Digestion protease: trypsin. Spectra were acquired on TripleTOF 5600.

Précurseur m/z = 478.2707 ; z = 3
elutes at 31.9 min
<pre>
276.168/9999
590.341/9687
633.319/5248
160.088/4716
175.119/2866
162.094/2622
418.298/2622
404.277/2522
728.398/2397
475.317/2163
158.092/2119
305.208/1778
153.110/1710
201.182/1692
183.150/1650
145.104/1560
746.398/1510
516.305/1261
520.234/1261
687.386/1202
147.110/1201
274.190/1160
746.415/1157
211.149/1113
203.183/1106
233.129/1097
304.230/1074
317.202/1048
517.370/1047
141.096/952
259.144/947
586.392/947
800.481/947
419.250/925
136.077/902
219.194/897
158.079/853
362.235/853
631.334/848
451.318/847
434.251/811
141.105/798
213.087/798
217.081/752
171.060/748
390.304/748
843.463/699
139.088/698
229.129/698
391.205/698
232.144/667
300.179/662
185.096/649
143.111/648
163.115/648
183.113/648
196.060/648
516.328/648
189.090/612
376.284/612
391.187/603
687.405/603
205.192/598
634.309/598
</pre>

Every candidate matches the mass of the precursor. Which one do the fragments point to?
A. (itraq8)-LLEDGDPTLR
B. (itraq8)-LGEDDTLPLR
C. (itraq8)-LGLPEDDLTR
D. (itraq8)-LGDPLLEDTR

Answer: D
b and y ions matched in the spectrum: 2 for A, 3 for B, 4 for C and 12 for D.

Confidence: 99%
Matched peaks: 175.12 y1, 276.17 y2, 391.19 y3, 520.23 y4, 633.32 y5, 746.40 y6, 843.46 y7, 418.30 b1, 475.32 b2, 590.34 b3, 687.41 b4, 800.48 b5, 158.09 y1-NH3, 259.14 y2-NH3, 728.40 y6-H2O, 390.30 a1, 213.09 internal DP, 217.08 internal DT